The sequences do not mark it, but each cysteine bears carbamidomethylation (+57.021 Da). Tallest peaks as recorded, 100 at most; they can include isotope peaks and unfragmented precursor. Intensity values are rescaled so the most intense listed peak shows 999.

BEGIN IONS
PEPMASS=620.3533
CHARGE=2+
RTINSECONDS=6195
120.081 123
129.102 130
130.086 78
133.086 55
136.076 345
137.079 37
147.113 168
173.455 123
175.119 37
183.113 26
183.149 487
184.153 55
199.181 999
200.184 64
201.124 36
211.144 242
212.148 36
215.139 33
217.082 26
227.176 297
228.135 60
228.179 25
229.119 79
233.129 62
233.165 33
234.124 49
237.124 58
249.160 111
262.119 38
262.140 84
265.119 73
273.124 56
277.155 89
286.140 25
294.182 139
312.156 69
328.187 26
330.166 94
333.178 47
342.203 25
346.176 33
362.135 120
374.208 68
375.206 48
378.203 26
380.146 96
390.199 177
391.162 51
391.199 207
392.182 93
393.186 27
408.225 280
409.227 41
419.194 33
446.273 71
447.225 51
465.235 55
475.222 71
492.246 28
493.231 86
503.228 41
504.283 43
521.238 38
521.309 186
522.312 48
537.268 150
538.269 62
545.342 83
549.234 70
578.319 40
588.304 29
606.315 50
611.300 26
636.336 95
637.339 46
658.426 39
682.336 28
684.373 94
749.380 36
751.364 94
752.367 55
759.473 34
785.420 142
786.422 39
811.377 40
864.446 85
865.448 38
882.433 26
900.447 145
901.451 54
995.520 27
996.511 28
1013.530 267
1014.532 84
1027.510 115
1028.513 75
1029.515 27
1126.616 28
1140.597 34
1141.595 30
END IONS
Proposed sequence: IILDTYLNFK
Confidence: 99%
Monoisotopic mass: 1238.6911 Da | Explained intensity: 59% | Backbone bonds with an ion: 9 of 9 | Organism: Fusobacterium nucleatum | Observed mass: 1238.692 Da
Peak identities:
* 120.081 = imm(F)
* 129.102 = y1-H2O
* 130.086 = y1-NH3
* 136.076 = imm(Y)
* 137.079 = imm(Y) 13C
* 147.113 = y1
* 199.181 = a2
* 200.184 = a2 13C
* 201.124 = int LD-CO
* 217.082 = int DT
* 227.176 = b2
* 228.135 = int LN
* 228.179 = b2 13C
* 229.119 = int LD
* 234.124 = int NF-CO
* 237.124 = int TY-CO
* 262.119 = int NF
* 265.119 = int TY
* 277.155 = y2-NH3
* 294.182 = y2
* 312.156 = int LDT-H2O
* 330.166 = int LDT
* 342.203 = int ILD
* 362.135 = int DTY-H2O
* 375.206 = int LNF
* 378.203 = int TYL
* 380.146 = int DTY
* 391.199 = y3-NH3
* 408.225 = y3
* 409.227 = y3 13C
* 492.246 = int TYLN
* 493.231 = int LDTY
* 504.283 = y4-NH3
* 521.309 = y4
* 522.312 = y4 13C
* 538.269 = int YLNF
* 684.373 = y5
* 785.420 = y6
* 786.422 = y6 13C
* 882.433 = y7-H2O
* 900.447 = y7
* 901.451 = y7 13C
* 995.520 = y8-H2O
* 996.511 = y8-NH3
* 1013.530 = y8
* 1014.532 = y8 13C
* 1126.616 = y9

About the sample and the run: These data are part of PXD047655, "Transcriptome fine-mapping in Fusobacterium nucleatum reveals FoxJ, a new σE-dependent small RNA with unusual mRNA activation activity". Species sampled: Fusobacterium nucleatum subsp. nucleatum ATCC 23726. enzyme=trypsin. The spectra come from Orbitrap Fusion, and fragmentation was by HCD.